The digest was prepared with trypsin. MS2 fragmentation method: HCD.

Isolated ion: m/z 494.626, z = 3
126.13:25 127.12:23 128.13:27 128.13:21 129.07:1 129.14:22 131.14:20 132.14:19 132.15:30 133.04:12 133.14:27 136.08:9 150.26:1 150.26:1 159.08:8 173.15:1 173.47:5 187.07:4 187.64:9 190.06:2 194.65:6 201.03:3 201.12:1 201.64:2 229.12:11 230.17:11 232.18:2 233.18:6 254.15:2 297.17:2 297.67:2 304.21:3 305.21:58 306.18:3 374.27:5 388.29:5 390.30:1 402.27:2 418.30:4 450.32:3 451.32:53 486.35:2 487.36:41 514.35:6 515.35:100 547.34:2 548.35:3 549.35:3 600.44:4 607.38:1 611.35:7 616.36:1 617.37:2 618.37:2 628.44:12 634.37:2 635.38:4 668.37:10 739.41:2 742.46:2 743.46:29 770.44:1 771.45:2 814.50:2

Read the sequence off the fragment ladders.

The uncharged mass of the precursor at m/z 494.626 (3+) is 1480.856 Da.

Reading the y ions from the C-terminus, with water plus a proton (19.018) as the start:
y1 451.32: +432.30 = K(+304.21)
y2 611.35: +160.03 = C(+57.02)
y3 668.37: +57.02 = G
y4 739.41: +71.04 = A
Last y ion to MH+: 742.45 = a gap (residues unknown)

Series: b; read from: N-terminus; start: a proton (1.007):
b1 402.27: +401.26 = P with the terminal +304.21
b2 515.35: +113.08 = L/I
b3 628.44: +113.09 = L/I
b4 743.46: +115.02 = D
b5 814.50: +71.04 = A
Last b ion to MH+ minus water: 649.35 = a gap (residues unknown)

The peptide (itraq8)-PLLDAGC(cam)K(itraq8) is the match, with a theoretical mass of 1480.853 Da. The mass differences alone cannot distinguish L from I.

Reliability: confident
Labelled peaks: 133.04 [imm(C(cam))], 297.67 [y2-NH3++], 305.21 [cleaved tag], 306.18 [y2++], 374.27 [a1], 402.27 [b1], 451.32 [y1], 487.36 [a2], 515.35 [b2], 600.44 [a3], 611.35 [y2], 628.44 [b3], 668.37 [y3], 739.41 [y4], 743.46 [b4], 814.50 [b5]